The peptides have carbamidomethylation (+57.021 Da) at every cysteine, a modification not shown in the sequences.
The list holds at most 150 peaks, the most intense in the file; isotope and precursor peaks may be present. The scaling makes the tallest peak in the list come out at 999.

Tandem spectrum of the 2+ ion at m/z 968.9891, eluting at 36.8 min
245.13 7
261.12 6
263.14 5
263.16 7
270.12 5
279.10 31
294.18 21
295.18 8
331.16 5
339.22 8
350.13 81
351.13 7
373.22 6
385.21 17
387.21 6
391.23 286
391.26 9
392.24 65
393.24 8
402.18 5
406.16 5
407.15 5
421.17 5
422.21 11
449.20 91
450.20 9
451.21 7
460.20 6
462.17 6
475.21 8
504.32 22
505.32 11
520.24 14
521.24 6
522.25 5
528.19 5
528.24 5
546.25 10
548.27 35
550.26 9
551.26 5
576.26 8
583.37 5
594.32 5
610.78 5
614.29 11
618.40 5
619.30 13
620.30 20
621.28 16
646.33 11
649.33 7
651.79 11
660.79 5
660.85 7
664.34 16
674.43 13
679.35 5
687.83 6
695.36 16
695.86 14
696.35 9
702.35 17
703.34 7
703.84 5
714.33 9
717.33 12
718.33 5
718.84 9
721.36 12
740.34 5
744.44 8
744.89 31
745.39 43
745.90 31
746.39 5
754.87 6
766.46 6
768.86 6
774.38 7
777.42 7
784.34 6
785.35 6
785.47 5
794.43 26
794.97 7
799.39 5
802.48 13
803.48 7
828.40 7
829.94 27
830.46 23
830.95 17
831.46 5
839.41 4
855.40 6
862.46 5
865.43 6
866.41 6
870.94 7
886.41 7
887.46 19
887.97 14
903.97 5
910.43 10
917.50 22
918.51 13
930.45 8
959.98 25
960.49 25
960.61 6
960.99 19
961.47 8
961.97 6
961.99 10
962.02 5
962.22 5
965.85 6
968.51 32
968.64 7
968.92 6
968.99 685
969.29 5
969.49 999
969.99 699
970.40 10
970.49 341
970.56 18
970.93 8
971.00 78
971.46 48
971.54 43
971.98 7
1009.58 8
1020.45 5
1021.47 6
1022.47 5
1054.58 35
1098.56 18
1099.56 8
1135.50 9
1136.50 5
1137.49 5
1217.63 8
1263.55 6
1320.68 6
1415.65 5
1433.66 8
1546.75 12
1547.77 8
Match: YDAVVATYHDQGLIPFK
Conf.: 0.99
PTMs: none
Molecular formula: C91H133N21O26
Calculated mass: 1935.9731 Da
Bonds covered: 15 of 16
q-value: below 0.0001
Residues whose order the peaks leave open: F16-K17
Fragment annotation: b2 279.10, y2 294.18, b3 350.13, int. DAVV 385.21, y3 391.23, y3 isotope 392.24, y3 2nd isotope 393.24, int. TYH 402.18, b4 449.20, b4 isotope 450.20, y4 504.32, y4 isotope 505.32, b5 548.27, b6 619.30, b12-H2O++ 651.79, b12++ 660.79, y6 674.43, y12++ 695.36, y12++ isotope 695.86, b7-H2O 702.35, b13++ 717.33, y13++ 744.89, y13++ isotope 745.39, y7-NH3 785.47, y14++ 794.43, y7 802.48, y7 isotope 803.48, y15++ 829.94, y16++ 887.46, y8 917.50, precursor-H2O++ 959.98, precursor-H2O++ isotope 960.49, precursor-H2O++ 2nd isotope 960.99, precursor++ 968.99, precursor++ isotope 969.49, precursor++ 2nd isotope 969.99, precursor++ 3rd isotope 970.49, y9 1054.58, b10 1135.50, b10 isotope 1136.50, y10 1217.63, b11 1263.55, b13-H2O 1415.65, b13 1433.66, b14 1546.75, b14 isotope 1547.77

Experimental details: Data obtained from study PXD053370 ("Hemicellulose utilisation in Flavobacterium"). The biological material was derived from Flavobacterium sp. F52. Conditions of this sample: strain: DSM2064 (UW101); material: whole cells; medium: minimal A medium with glucose. Peptides were produced with trypsin as the protease. MS instrument: Orbitrap Fusion.